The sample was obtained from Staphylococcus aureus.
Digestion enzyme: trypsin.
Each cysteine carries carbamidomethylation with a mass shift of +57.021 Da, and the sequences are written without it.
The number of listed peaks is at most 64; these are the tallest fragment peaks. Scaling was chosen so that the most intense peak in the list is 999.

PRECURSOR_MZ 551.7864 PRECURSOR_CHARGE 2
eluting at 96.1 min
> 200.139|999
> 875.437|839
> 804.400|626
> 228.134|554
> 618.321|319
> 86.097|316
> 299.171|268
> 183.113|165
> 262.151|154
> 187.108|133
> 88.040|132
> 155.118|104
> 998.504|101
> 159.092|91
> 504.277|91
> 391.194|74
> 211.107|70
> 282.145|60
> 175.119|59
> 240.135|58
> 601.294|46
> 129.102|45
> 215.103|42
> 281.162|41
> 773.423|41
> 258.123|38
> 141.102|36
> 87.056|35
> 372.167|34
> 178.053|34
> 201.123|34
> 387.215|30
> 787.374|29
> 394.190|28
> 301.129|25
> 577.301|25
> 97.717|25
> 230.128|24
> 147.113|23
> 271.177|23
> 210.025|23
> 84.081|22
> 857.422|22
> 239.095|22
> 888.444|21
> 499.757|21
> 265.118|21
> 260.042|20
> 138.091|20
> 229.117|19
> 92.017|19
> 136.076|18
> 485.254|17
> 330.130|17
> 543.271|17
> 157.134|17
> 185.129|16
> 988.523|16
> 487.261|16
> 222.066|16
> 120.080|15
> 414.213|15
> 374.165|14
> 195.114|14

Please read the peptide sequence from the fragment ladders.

The precursor is at m/z 551.7864, its charge is 2+, and its neutral mass is 1101.558 Da.

y ladder (C-terminus first), start = water + proton (19.018):
y1 175.119: +156.101 = R
y2 262.151: +87.032 = S
y3 391.194: +129.043 = E
y4 504.277: +113.083 = L/I
y5 618.321: +114.044 = N
y6 804.400: +186.079 = W
y7 875.437: +71.037 = A
y8 988.523: +113.086 = L/I
Remaining mass between the last y ion and MH+: 114.04 = N

b ladder (N-terminus first), start = proton (1.007):
b2 228.134: +227.127 = a mass that would fit A + R, or L/I + N, or Q + V
b3 299.171: +71.037 = A
b4 485.254: +186.083 = W

matched_peptide = NLAWNIESR; calculated_mass = 1101.557 Da. The ladders do not distinguish L from I.

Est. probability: 0.99
Peak assignments: 86.097 [immonium L/I], 87.056 [a1], 157.134 [int(LA-28)], 159.092 [immonium W], 175.119 [y1], 185.129 [int(LA)], 200.139 [a2], 211.107 [b2-17], 228.134 [b2], 230.128 [int(AW-28)], 258.123 [int(AW)], 262.151 [y2], 271.177 [a3], 281.162 [b3-18], 282.145 [b3-17], 299.171 [b3], 301.129 [int(WN)], 372.167 [int(AWN)], 374.165 [y3-17], 391.194 [y3], 394.190 [y6-17^2], 414.213 [int(WNI)], 485.254 [b4], 504.277 [y4], 543.271 [p-17^2], 601.294 [y5-17], 618.321 [y5], 787.374 [y6-17], 804.400 [y6], 857.422 [y7-18], 875.437 [y7], 988.523 [y8]